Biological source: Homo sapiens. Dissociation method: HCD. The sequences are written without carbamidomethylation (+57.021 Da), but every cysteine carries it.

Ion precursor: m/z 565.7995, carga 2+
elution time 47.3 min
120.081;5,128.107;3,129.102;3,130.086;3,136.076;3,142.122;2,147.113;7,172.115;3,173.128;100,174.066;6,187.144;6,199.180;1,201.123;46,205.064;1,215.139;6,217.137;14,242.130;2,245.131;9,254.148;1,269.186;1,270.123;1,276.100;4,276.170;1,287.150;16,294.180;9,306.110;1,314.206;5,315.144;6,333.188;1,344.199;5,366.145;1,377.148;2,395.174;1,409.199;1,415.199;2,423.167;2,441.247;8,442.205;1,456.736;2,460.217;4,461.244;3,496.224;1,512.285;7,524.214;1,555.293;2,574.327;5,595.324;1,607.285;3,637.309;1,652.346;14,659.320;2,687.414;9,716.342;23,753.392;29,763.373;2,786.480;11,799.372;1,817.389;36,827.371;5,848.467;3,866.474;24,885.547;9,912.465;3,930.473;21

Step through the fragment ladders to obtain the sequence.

Precursor record: m/z 565.7995 | charge 2+ | neutral mass 1129.584 Da.

y ladder, read from the C-terminal end, beginning with water plus a proton (19.018):
y1 147.113: +128.095 = K
y2 294.180: +147.067 = F
y3 441.247: +147.067 = F
y4 512.285: +71.038 = A
y5 659.320: +147.035 = M(+15.99)
y6 716.342: +57.022 = G
y7 817.389: +101.047 = T
y8 930.473: +113.084 = L/I
Mass difference, last y ion to MH+: 200.12 = possibly L/I + S, or T + V (order not shown)

b ions in order from the N-terminus, measured from a proton (1.007):
b2 201.123: +200.116 = possibly L/I + S, or T + V (order not shown)
b3 314.206: +113.083 = L/I

The steps fix <gap 200.116>LTGM(+15.99)AFFK, where a mass stands for residues that they leave open. Any L could be I.

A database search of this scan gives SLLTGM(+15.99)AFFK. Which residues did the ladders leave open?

200.116 = SL (calculated 200.116)
Peptide mass: 1129.584 Da (calculated).

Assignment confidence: very high, 99%
Identified fragments: a2 at 173.13 | b2 at 201.12 | y7 at 817.39 | y7-CH4SO at 753.39 | y8-CH4SO at 866.47 | y6 at 716.34 | y8 at 930.47 | y6-CH4SO at 652.35 | y2 at 294.18 | y3 at 441.25 | y1 at 147.11 | y4 at 512.29 | int LT-CO at 187.14 | int LT at 215.14 | immonium F at 120.08 | b3 at 314.21 | int GM(+15.99)A at 276.10 | y1-H2O at 129.10 | y8-H2O at 912.47 | y1-NH3 at 130.09 | int TGM(+15.99)A at 377.15 | y8-H2O 2+ at 456.74 | y5 at 659.32 | int GM(+15.99)AF at 423.17 | int TGM(+15.99) at 306.11 | y5-CH4SO at 595.32 | y7-H2O at 799.37 | y2-H2O at 276.17 | int GM(+15.99) at 205.06 | int M(+15.99)AF at 366.15 | y7 2+ at 409.20